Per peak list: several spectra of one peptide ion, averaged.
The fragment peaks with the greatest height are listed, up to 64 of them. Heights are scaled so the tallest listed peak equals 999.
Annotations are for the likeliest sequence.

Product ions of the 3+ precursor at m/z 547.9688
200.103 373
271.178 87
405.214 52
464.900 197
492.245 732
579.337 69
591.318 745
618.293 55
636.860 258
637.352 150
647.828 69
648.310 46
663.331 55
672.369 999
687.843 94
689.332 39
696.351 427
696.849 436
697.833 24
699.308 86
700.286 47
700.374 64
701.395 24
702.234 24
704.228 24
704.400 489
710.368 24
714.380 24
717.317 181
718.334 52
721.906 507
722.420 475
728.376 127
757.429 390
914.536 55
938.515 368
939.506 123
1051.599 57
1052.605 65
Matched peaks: {"y3 +TER": 405.214, "y4 +S": 492.245, "y5 +V": 591.318, "y6 +L": 704.400, "y8 +PL": 914.536, "y10++ +RS": 579.337, "y11++ +D": 636.860, "y12++ +A": 672.369, "y13++ +V": 721.906, "y14++ +A": 757.429, "b3 +GAA": 200.103, "b8": 728.376, "b10 +PL": 938.515, "b11 +L": 1051.599, "b8-H2O": 710.368, "a8": 700.374, "y11++ M+1": 637.352, "b10 M+1": 939.506, "b11 M+1": 1052.605}
Possible sequences: {"GAAVADRSPLLVSTER": "confident"}
Elemental formula: C69H120N22O24
Calculated mass: 1640.8846 Da
Backbone bonds with an ion: 10 of 15

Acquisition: The biological source of the sample is Zea mays. MS2 fragmentation method: CID.